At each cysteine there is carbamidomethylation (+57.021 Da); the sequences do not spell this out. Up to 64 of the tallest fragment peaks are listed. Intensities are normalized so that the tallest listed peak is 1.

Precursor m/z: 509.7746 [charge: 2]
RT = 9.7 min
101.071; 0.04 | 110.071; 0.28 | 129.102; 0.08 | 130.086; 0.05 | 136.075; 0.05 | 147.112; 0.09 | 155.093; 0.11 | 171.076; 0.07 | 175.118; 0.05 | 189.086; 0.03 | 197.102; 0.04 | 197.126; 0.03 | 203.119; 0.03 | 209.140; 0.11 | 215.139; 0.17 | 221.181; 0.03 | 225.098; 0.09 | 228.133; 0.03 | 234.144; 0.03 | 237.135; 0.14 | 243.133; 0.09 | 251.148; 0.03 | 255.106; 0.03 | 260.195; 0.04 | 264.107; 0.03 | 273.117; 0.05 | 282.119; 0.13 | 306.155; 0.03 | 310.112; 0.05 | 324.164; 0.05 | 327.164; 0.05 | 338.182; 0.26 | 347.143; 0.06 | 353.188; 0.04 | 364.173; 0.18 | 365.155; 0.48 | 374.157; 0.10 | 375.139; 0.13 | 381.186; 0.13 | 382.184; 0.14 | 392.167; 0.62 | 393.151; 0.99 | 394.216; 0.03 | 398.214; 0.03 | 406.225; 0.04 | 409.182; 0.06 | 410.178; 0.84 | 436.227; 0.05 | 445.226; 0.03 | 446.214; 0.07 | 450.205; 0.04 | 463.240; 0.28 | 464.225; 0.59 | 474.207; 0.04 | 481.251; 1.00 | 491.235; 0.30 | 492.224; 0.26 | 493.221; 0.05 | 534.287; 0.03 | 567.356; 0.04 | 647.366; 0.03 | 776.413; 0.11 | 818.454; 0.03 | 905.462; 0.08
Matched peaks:
a2	215.139
y7	776.413
b2	243.133
y1	147.112
y1-H2O	129.102
y8	905.462
y1-NH3	130.086
y4	406.225
imm. Q	101.071
y6	647.366
y5	534.287
Best match: IEEIQSTAK (0.90)
Mods: none
Chemical formula: C43H75N11O17
Calculated monoisotopic mass: 1017.5342 Da
Matched intensity: 9%
Bonds covered: 6 of 8
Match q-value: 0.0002
Order not fixed by the main ion series: S6-A8

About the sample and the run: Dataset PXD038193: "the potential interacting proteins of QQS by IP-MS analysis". Sample species: Arabidopsis thaliana. Sample conditions: material: anthers; time: flower stage 12-15; genotype: wild type; extract: anti-FLAG immunoprecipitation. Cleavage enzyme: trypsin. Instrument = LTQ; fragmentation = HCD.